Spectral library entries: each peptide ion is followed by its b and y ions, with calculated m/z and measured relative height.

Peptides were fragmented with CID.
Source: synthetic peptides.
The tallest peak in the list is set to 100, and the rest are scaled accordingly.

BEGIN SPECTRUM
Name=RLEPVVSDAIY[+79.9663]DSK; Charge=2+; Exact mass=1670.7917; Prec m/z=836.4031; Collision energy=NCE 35
- 234.145: 3.0 <y2>
- 270.192: 6.0 <b2>
- 349.172: 7.0 <y3>
- 391.232: 1.0 <b7++>
- 399.235: 41.0 <b3>
- 446.178: 3.0 <y7++>
- 484.264: 2.0 <b9++>
- 496.288: 2.0 <b4>
- 592.201: 36.0 <y4>
- 595.356: 27.0 <b5>
- 637.289: 1.0 <y11++>
- 662.321: 2.0 <b11++>
- 694.425: 58.0 <b6>
- 701.811: 4.0 <y12++>
- 705.286: 18.0 <y5>
- 719.834: 2.0 <b12++>
- 758.353: 9.0 <y13++>
- 763.350: 8.0 <b13++>
- 776.323: 78.0 <y6>
- 781.457: 12.0 <b7>
- 891.350: 8.0 <y7>
- 896.484: 100.0 <b8>
- 967.521: 29.0 <b9>
- 978.382: 41.0 <y8>
- 1077.450: 25.0 <y9>
- 1080.605: 67.0 <b10>
- 1176.518: 3.0 <y10>
- 1273.571: 60.0 <y11>
- 1323.634: 20.0 <b11>
- 1402.614: 4.0 <y12>
- 1438.661: 81.0 <b12>
- 1515.698: 2.0 <y13>
- 1525.693: 8.0 <b13>
END SPECTRUM

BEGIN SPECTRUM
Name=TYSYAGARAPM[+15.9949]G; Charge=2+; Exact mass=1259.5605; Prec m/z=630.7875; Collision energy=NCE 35
- 223.075: 4.8 <y2>
- 265.118: 14.3 <b2>
- 320.127: 38.1 <y3>
- 352.150: 7.1 <b3>
- 373.684: 4.8 <y8++>
- 391.165: 21.4 <y4>
- 455.216: 4.8 <y9++>
- 471.227: 4.8 <b9++>
- 498.732: 23.8 <y10++>
- 515.214: 11.9 <b4>
- 519.754: 4.8 <b10++>
- 547.266: 42.8 <y5>
- 580.264: 9.5 <y11++>
- 586.251: 21.4 <b5>
- 593.271: 85.7 <b11++>
- 618.303: 14.3 <y6>
- 675.324: 100.0 <y7>
- 714.309: 7.1 <b7>
- 746.361: 52.4 <y8>
- 870.410: 35.7 <b8>
- 909.425: 19.0 <y9>
- 941.448: 61.9 <b9>
- 996.457: 50.0 <y10>
END SPECTRUM

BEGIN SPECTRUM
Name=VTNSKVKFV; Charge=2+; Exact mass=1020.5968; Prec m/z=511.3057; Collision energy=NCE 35
- 201.123: 17.4 <b2>
- 265.155: 39.1 <y2>
- 315.166: 4.3 <b3>
- 354.226: 4.3 <y6++>
- 379.232: 4.3 <b7++>
- 393.250: 30.4 <y3>
- 402.198: 21.7 <b4>
- 411.248: 69.6 <y7++>
- 452.766: 87.0 <b8++>
- 461.771: 100.0 <y8++>
- 492.318: 34.8 <y4>
- 530.293: 13.0 <b5>
- 620.413: 13.0 <y5>
- 629.362: 26.1 <b6>
- 707.445: 21.7 <y6>
- 757.457: 26.1 <b7>
- 821.488: 47.8 <y7>
- 904.525: 8.7 <b8>
- 922.536: 8.7 <y8>
END SPECTRUM

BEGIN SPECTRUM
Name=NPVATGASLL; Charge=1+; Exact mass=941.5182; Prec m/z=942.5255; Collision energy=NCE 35
- 311.171: 3.1 <b3>
- 382.208: 6.2 <b4>
- 483.256: 18.8 <b5>
- 540.278: 15.6 <b6>
- 561.324: 34.4 <y6>
- 611.315: 75.0 <b7>
- 632.361: 21.9 <y7>
- 698.347: 53.1 <b8>
- 731.430: 12.5 <y8>
- 811.431: 100.0 <b9>
- 828.483: 21.9 <y9>
END SPECTRUM

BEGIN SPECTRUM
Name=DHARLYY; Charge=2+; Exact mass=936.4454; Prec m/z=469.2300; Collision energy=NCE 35
- 182.081: 18.0 <y1>
- 240.619: 2.0 <b4++>
- 253.093: 64.0 <b2>
- 297.161: 11.0 <b5++>
- 307.668: 3.0 <y4++>
- 324.130: 9.0 <b3>
- 345.145: 15.0 <y2>
- 378.693: 100.0 <b6++>
- 411.716: 84.0 <y6++>
- 458.229: 3.0 <y3>
- 480.231: 6.0 <b4>
- 593.315: 25.0 <b5>
- 614.330: 15.0 <y4>
- 685.367: 94.0 <y5>
- 756.379: 29.0 <b6>
END SPECTRUM

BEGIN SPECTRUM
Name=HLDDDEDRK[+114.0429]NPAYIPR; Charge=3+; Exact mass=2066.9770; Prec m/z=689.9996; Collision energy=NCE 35
- 251.150: 17.0 <b2>
- 272.172: 2.0 <y2>
- 358.708: 3.0 <y6++>
- 366.177: 2.0 <b3>
- 385.256: 3.0 <y3>
- 415.730: 1.0 <y7++>
- 481.204: 7.0 <b4>
- 498.704: 2.0 <b8++>
- 548.319: 6.0 <y4>
- 596.231: 9.0 <b5>
- 614.849: 8.0 <y9++>
- 619.356: 7.0 <y5>
- 672.363: 19.0 <y10++>
- 676.795: 8.0 <b10++>
- 716.409: 12.0 <y6>
- 725.274: 4.0 <b6>
- 736.884: 22.0 <y11++>
- 760.840: 6.0 <b12++>
- 794.397: 17.0 <y12++>
- 830.452: 3.0 <y7>
- 840.301: 5.0 <b7>
- 842.372: 6.0 <b13++>
- 851.911: 21.0 <y13++>
- 898.914: 2.0 <b14++>
- 909.424: 100.0 <y14++>
- 947.440: 1.0 <b15++>
- 965.966: 2.0 <y15++>
- 1072.590: 1.0 <y8>
END SPECTRUM

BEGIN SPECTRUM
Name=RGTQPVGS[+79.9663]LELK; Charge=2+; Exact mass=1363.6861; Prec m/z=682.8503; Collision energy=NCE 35
- 214.130: 10.0 <b2>
- 260.197: 100.0 <y2>
- 315.178: 25.0 <b3>
- 320.182: 2.0 <b6++>
- 348.693: 7.0 <b7++>
- 389.239: 24.0 <y3>
- 413.210: 10.0 <y7++>
- 432.192: 13.0 <b8++>
- 443.236: 84.0 <b4>
- 461.736: 6.0 <y8++>
- 488.734: 14.0 <b9++>
- 502.324: 66.0 <y4>
- 525.765: 15.0 <y9++>
- 540.289: 17.0 <b5>
- 553.255: 41.0 <b10++>
- 576.289: 14.0 <y10++>
- 604.800: 22.0 <y11++>
- 609.798: 19.0 <b11++>
- 639.357: 83.0 <b6>
- 669.322: 6.0 <y5>
- 696.379: 24.0 <b7>
- 726.343: 11.0 <y6>
- 825.412: 9.0 <y7>
- 863.377: 4.0 <b8>
- 922.465: 42.0 <y8>
- 976.461: 5.0 <b9>
- 1105.504: 82.0 <b10>
- 1151.571: 10.0 <y10>
- 1208.592: 3.0 <y11>
- 1218.588: 49.0 <b11>
END SPECTRUM

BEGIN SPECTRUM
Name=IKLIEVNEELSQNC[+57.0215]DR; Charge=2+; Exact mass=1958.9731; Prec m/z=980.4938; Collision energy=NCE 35
- 355.270: 10.0 <b3>
- 450.177: 8.0 <y3>
- 468.354: 10.0 <b4>
- 564.219: 31.0 <y4>
- 597.397: 12.0 <b5>
- 682.299: 2.0 <y11++>
- 692.278: 21.0 <y5>
- 696.465: 33.0 <b6>
- 698.888: 2.0 <b12++>
- 746.820: 1.0 <y12++>
- 779.310: 99.0 <y6>
- 810.508: 12.0 <b7>
- 859.904: 6.0 <y14++>
- 892.394: 54.0 <y7>
- 893.438: 19.0 <b15++>
- 923.952: 14.0 <y15++>
- 939.551: 20.0 <b8>
- 1021.437: 49.0 <y8>
- 1068.594: 24.0 <b9>
- 1150.479: 36.0 <y9>
- 1181.678: 49.0 <b10>
- 1264.522: 100.0 <y10>
- 1268.710: 15.0 <b11>
- 1363.591: 68.0 <y11>
- 1396.768: 19.0 <b12>
- 1492.633: 71.0 <y12>
- 1510.811: 9.0 <b13>
- 1605.717: 30.0 <y13>
- 1670.842: 2.0 <b14>
- 1718.801: 27.0 <y14>
- 1785.869: 16.0 <b15>
END SPECTRUM

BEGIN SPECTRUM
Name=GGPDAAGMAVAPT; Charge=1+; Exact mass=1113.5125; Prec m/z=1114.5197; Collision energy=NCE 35
- 469.204: 1.0 <b6>
- 657.266: 4.0 <b8>
- 728.303: 9.0 <b9>
- 827.372: 29.0 <b10>
- 898.409: 100.0 <b11>
- 995.461: 7.0 <b12>
END SPECTRUM

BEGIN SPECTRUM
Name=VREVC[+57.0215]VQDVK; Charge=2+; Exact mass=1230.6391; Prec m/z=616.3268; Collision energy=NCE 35
- 246.181: 33.0 <y2>
- 256.177: 1.0 <b2>
- 361.208: 4.0 <y3>
- 385.219: 2.0 <b3>
- 436.226: 1.0 <b7++>
- 484.288: 6.0 <b4>
- 489.267: 2.0 <y4>
- 493.740: 8.0 <b8++>
- 543.274: 3.0 <b9++>
- 566.793: 2.0 <y9++>
- 588.335: 2.0 <y5>
- 644.318: 5.0 <b5>
- 743.387: 10.0 <b6>
- 748.366: 3.0 <y6>
- 847.434: 2.0 <y7>
- 871.445: 9.0 <b7>
- 976.477: 5.0 <y8>
- 986.472: 100.0 <b8>
- 1085.541: 22.0 <b9>
END SPECTRUM

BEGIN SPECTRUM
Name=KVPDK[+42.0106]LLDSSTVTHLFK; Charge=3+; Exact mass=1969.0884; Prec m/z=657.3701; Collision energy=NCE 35
- 228.171: 3.0 <b2>
- 294.181: 3.0 <y2>
- 372.724: 2.0 <y6++>
- 407.265: 2.0 <y3>
- 423.248: 2.0 <y7++>
- 440.250: 4.0 <b4>
- 466.764: 1.0 <y8++>
- 476.279: 3.0 <b8++>
- 510.280: 5.0 <y9++>
- 519.795: 3.0 <b9++>
- 544.324: 5.0 <y4>
- 563.311: 4.0 <b10++>
- 567.793: 2.0 <y10++>
- 610.356: 2.0 <b5>
- 613.835: 9.0 <b11++>
- 624.335: 5.0 <y11++>
- 645.372: 42.0 <y5>
- 713.893: 2.0 <b13++>
- 723.440: 4.0 <b6>
- 744.440: 6.0 <y6>
- 765.930: 5.0 <y13++>
- 782.422: 4.0 <b14++>
- 823.443: 3.0 <y14++>
- 836.524: 6.0 <b7>
- 838.965: 6.0 <b15++>
- 845.488: 9.0 <y7>
- 871.970: 73.0 <y15++>
- 912.499: 12.0 <b16++>
- 921.504: 100.0 <y16++>
- 932.520: 3.0 <y8>
- 951.551: 3.0 <b8>
- 1019.552: 4.0 <y9>
- 1038.583: 2.0 <b9>
- 1125.615: 1.0 <b10>
- 1134.579: 4.0 <y10>
END SPECTRUM

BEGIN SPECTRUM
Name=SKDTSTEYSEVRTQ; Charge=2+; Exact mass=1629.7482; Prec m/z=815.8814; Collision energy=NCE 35
- 248.124: 2.4 <y2>
- 331.161: 17.1 <b3>
- 375.169: 4.9 <b7++>
- 404.225: 29.3 <y3>
- 432.209: 9.8 <b4>
- 441.719: 7.3 <y7++>
- 456.701: 4.9 <b8++>
- 500.217: 2.4 <b9++>
- 503.294: 80.5 <y4>
- 519.241: 12.2 <b5>
- 556.765: 4.9 <y9++>
- 564.738: 4.9 <b10++>
- 600.281: 7.3 <y10++>
- 614.272: 4.9 <b11++>
- 620.289: 4.9 <b6>
- 632.336: 34.2 <y5>
- 650.804: 4.9 <y11++>
- 692.323: 43.9 <b12++>
- 708.318: 7.3 <y12++>
- 719.368: 100.0 <y6>
- 742.847: 51.2 <b13++>
- 749.331: 48.8 <b7>
- 772.365: 51.2 <y13++>
- 882.432: 97.6 <y7>
- 912.395: 31.7 <b8>
- 999.427: 14.6 <b9>
- 1011.474: 56.1 <y8>
- 1112.522: 48.8 <y9>
- 1128.469: 43.9 <b10>
- 1199.554: 46.3 <y10>
- 1227.538: 34.2 <b11>
- 1300.602: 46.3 <y11>
- 1383.639: 17.1 <b12>
- 1415.629: 65.9 <y12>
- 1484.686: 4.9 <b13>
END SPECTRUM

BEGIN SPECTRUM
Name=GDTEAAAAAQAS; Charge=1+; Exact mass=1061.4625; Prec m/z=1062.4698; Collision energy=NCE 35
- 518.257: 2.0 <y6>
- 545.220: 2.0 <b6>
- 589.294: 1.0 <y7>
- 616.257: 7.0 <b7>
- 660.331: 1.0 <y8>
- 687.294: 23.0 <b8>
- 758.332: 37.0 <b9>
- 886.390: 30.0 <b10>
- 957.427: 100.0 <b11>
END SPECTRUM

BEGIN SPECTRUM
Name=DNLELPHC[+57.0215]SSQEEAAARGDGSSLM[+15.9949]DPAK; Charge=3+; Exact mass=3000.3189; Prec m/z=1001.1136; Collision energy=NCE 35
- 315.203: 6.0 <y3>
- 343.161: 2.0 <b3>
- 472.204: 5.0 <b4>
- 577.265: 2.0 <y5>
- 585.288: 3.0 <b5>
- 660.814: 1.0 <y13++>
- 696.333: 2.0 <y14++>
- 731.851: 1.0 <y15++>
- 777.381: 3.0 <y7>
- 796.373: 2.0 <y16++>
- 805.841: 2.0 <b14++>
- 819.400: 3.0 <b7>
- 841.360: 2.0 <b15++>
- 860.894: 2.0 <y17++>
- 864.413: 2.0 <y8>
- 876.878: 1.0 <b16++>
- 921.435: 11.0 <y9>
- 924.923: 7.0 <y18++>
- 954.929: 2.0 <b17++>
- 968.439: 12.0 <y19++>
- 979.430: 37.0 <b8>
- 983.440: 15.0 <b18++>
- 1011.955: 1.0 <y20++>
- 1040.953: 3.0 <b19++>
- 1066.462: 2.0 <b9>
- 1091.971: 8.0 <y21++>
- 1093.483: 2.0 <y11>
- 1112.980: 1.0 <b21++>
- 1156.496: 3.0 <b22++>
- 1160.500: 7.0 <y22++>
- 1209.026: 100.0 <y23++>
- 1249.584: 1.0 <y12>
- 1265.568: 14.0 <y24++>
- 1281.553: 2.0 <b11>
- 1286.556: 4.0 <b24++>
- 1320.621: 2.0 <y13>
- 1330.090: 4.0 <y25++>
- 1344.069: 19.0 <b25++>
- 1391.658: 1.0 <y14>
- 1428.114: 1.0 <b27++>
- 1539.638: 2.0 <b13>
END SPECTRUM